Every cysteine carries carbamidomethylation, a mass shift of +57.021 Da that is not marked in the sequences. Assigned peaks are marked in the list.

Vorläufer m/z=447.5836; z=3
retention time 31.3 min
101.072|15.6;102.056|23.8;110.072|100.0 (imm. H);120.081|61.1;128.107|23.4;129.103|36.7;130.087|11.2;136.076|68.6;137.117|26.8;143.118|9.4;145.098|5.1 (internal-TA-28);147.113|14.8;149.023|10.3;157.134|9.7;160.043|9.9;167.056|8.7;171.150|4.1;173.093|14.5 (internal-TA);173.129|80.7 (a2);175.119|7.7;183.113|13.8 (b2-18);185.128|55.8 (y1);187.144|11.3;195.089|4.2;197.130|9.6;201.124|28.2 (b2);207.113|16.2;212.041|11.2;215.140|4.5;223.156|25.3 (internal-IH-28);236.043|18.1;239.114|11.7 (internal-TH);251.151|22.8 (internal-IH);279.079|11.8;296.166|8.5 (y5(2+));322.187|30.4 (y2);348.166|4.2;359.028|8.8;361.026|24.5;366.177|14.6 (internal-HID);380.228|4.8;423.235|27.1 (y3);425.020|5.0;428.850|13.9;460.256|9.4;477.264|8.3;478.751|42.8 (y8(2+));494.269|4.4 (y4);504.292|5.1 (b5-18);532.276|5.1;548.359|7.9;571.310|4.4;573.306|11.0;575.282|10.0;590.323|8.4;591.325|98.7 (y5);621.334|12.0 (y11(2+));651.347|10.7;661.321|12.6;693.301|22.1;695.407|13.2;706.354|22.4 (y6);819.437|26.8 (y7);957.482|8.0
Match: VTAIHIDPATHR[+10.0083], probability 99%
Modifications: a heavy SILAC label on R12
Theoretical neutral mass: 1339.7236 Da
Precursor mass error: +4.0 ppm
Intensity explained: 51%
Source protein: Fatty acid synthase (FASN, P49327)

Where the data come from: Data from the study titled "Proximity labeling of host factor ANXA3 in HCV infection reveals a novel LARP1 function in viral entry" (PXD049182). Conditions of this sample: organism: Homo sapiens; hepatitis C virus; strain: Huh7.5; material: cell lysate streptavidin pull-down; extract: biotinylated proteins, streptavidin enrichment, in-gel trypsin digest. The digestion used trypsin. Note that the data were acquired on Q Exactive with HCD fragmentation.